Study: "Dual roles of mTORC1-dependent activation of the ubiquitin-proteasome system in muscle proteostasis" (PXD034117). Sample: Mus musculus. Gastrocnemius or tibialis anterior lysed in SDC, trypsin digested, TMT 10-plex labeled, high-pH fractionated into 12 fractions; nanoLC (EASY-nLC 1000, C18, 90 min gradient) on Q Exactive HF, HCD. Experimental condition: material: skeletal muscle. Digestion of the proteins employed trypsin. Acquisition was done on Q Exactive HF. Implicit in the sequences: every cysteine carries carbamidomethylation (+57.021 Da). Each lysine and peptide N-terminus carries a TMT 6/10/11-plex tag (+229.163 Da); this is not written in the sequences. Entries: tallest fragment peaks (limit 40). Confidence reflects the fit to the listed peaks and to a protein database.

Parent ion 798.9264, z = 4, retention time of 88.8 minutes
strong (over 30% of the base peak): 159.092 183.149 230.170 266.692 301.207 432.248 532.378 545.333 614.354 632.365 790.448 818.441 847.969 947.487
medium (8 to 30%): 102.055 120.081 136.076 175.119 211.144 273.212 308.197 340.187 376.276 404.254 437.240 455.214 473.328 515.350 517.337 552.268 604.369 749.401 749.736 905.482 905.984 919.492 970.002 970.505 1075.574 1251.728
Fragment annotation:
y1	175.119
y2	532.378
y2 2+	266.692
y8	1251.728
y13 2+	847.969
y14 2+	905.482
y15 2+	970.002
y18 3+	749.401
b1	301.207
b2	432.248
b3	545.333
b4	632.365
b5	818.441
b6	947.487
y2-NH3	515.350
b4-H2O	614.354
a1	273.212
a2	404.254
a3	517.337
a4	604.369
a5	790.448
a6	919.492
internal-PL-CO	183.149
internal-PL	211.144
internal-PPL	308.197
internal-PLE	340.187
internal-EPPL	437.240
internal-PLED	455.214
internal-PPLED	552.268
Imm-E	102.055
Imm-Y	136.076
Imm-W	159.092
whole tag	230.170
y18 3+ isotope	749.736
y14 2+ isotope	905.984
y15 2+ isotope	970.505
Best hit: AMLSWEPPLEDGGSEITNYIIDKR
Certainty: 99%
Modifications: only the fixed ones; Molecular formula: C137[13C]8H228N32[15N]2O44S; Explained intensity: 94%; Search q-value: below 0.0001; Precursor neutral mass: 3191.676 Da; Order not shown by the fragments: P7-L9, G12-I16, T17-D22